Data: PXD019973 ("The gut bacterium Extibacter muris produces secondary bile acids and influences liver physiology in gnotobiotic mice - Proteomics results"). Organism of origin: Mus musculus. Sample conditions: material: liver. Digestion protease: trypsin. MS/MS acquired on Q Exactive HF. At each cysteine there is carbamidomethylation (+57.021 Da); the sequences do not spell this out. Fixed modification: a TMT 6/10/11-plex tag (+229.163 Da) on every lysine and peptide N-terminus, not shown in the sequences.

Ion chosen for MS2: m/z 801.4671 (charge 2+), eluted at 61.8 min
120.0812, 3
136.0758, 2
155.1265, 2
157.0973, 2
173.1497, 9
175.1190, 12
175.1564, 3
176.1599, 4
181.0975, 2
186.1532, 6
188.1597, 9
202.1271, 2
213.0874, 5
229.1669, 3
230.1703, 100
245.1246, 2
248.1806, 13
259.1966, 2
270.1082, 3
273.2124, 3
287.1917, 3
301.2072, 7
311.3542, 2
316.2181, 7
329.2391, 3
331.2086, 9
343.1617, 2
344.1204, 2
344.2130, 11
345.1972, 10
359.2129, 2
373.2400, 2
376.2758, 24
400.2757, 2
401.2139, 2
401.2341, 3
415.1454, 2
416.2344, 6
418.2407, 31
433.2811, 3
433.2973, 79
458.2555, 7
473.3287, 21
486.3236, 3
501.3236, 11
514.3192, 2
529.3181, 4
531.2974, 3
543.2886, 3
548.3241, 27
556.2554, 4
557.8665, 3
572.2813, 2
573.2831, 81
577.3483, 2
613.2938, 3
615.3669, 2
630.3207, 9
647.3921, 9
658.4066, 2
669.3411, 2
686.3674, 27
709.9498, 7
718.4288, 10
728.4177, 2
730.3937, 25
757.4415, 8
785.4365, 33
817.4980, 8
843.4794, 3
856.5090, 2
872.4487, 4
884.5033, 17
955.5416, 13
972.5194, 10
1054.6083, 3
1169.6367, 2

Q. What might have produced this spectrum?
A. NNDLVVAVN[Deamidated]GK, 0.99

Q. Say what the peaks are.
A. 230.1703 [cleaved tag], 573.2831 [b3], 433.2973 [y2], 785.4365 [b5], 548.3241 [y3], 686.3674 [b4], 376.2758 [y1], 884.5033 [b6], 955.5416 [b7], 344.2130 [b1], 718.4288 [y5], 647.3921 [y4], 757.4415 [a5], 817.4980 [y6], 316.2181 [a1], 458.2555 [b2], 556.2554 [b3-NH3], 531.2974 [y3-NH3], 1054.6083 [b8], 1169.6367 [b9], 343.1617 [internal NDL], 669.3411 [b4-NH3], 856.5090 [a6]

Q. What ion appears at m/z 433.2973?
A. The ion at m/z 433.2973 is y2, corresponding to the last 2 residues (GK), charge 1+.

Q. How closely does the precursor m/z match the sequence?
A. Theoretical m/z = 801.4668, thus error = +0.4 ppm.

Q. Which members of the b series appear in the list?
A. b1, b2, b3, b4, b5, b6, b7, b8 and b9.